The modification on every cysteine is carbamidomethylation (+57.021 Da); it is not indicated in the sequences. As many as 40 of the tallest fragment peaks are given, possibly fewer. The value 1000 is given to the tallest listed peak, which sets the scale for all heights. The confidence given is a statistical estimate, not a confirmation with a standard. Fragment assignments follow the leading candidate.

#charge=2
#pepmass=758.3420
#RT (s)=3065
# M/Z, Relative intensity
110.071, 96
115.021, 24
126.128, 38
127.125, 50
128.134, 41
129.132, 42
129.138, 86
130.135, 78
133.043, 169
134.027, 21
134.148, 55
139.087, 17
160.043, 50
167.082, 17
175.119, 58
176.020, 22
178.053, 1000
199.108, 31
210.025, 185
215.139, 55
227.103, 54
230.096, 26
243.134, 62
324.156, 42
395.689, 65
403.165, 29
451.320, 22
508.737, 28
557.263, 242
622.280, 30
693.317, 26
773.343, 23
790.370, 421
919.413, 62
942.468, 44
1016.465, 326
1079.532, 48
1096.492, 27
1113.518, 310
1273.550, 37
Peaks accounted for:
ion	m/z
y7+	790.370
y9+	1016.465
y10+	1113.518
y10++	557.263
imm C(cam)	133.043
y7++	395.689
b2+	243.134
y8+	919.413
y1+	175.119
a2+	215.139
int. PE	227.103
int. PPE	324.156
y11+	1273.550
int. PE-CO	199.108
y5+	622.280
b3+	403.165
y9++	508.737
y10-NH3+	1096.492
y6+	693.317
y7-NH3+	773.343
Candidate: LECPPEPAGCMVR (prob. 0.99)
Modified residues: only the fixed ones
Molecular formula: C62H102N18O20S3
Mass error: +1.0 ppm
Protein: Myeloid-associated differentiation marker-like protein 2 (Myadml2, Q08AU7)
Observed mass: 1514.669 Da
Order not fixed by the main ion series: L1-E2, G9-V12

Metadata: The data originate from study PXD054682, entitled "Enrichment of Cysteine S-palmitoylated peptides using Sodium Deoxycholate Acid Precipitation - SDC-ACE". Species listed for the study: Acyrthosiphon pisum and Mus musculus. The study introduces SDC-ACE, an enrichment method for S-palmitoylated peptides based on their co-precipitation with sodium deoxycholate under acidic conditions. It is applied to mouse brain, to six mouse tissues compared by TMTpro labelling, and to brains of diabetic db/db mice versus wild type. Carbonate membrane enrichment, NEM blocking of free cysteines, Lys-C/trypsin digestion, TMTpro labelling, SDC acid precipitation, DTT de-palmitoylation and iodoacetamide alkylation, high-pH RP fractionation into 20 fractions; nanoLC C18, Orbitrap Exploris 480, HCD. Proteins were subjected to digestion with trypsin. The experiment used HCD for fragmentation.